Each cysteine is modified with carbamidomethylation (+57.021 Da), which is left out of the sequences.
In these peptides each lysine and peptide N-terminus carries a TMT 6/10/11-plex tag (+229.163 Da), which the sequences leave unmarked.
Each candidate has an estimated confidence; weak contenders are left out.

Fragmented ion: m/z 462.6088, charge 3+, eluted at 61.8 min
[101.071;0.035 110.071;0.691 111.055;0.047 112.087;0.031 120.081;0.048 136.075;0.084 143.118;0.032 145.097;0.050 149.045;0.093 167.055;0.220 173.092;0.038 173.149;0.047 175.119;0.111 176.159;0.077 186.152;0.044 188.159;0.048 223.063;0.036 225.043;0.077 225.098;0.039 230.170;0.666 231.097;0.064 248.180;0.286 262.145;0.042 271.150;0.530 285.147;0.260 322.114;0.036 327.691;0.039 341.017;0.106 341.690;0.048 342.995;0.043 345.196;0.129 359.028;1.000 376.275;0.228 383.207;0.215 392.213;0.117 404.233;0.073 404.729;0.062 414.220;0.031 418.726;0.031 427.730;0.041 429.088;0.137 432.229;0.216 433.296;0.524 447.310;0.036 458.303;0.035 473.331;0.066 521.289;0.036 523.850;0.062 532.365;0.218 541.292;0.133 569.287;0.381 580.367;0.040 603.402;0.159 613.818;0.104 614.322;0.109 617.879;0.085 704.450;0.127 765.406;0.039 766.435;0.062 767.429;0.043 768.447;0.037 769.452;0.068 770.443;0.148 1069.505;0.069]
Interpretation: DSHLTAVGK 99%
PTMs: only the fixed ones
Elemental formula: C55[13C]8H106N14[15N]2O18
Error: -2.5 ppm
Explained intensity: 50%
Bonds covered: 8 of 8
From protein: Deoxyribonuclease-1 (DNASE1, Q4AEE3)
Position in protein: 64-72
Taxon: Equus caballus
Precursor neutral mass: 1384.805 Da
Assigned peaks: imm. H (110.071), internal TA-CO (145.097), internal TA (173.092), internal SH (225.098), intact tag (230.170), b3 2+ (285.147), b4 2+ (341.690), b1 (345.196), y1 (376.275), b5-H2O 2+ (383.207), b5 2+ (392.213), a2 (404.233), b2-H2O (414.220), b6-H2O 2+ (418.726), b6 2+ (427.730), b2 (432.229), y2 (433.296), y3 (532.365), a3 (541.292), b3 (569.287), y4 (603.402), y5 (704.450), b5-H2O (765.406)

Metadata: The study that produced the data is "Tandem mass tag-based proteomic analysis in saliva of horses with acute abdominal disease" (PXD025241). Sample organism: Equus caballus. The study asks how the salivary proteome of horses changes with acute abdominal disease, to find possible biomarkers. Saliva from diseased horses and healthy horses was labelled with TMT 6-plex and run in multiplexed sets, each containing a pooled internal standard. Sample details: material: saliva; mixed conditions: acute abdominal disease and healthy horses with pooled internal standard. Enzymatic digestion was performed using trypsin. Acquisition was done on Q Exactive Plus.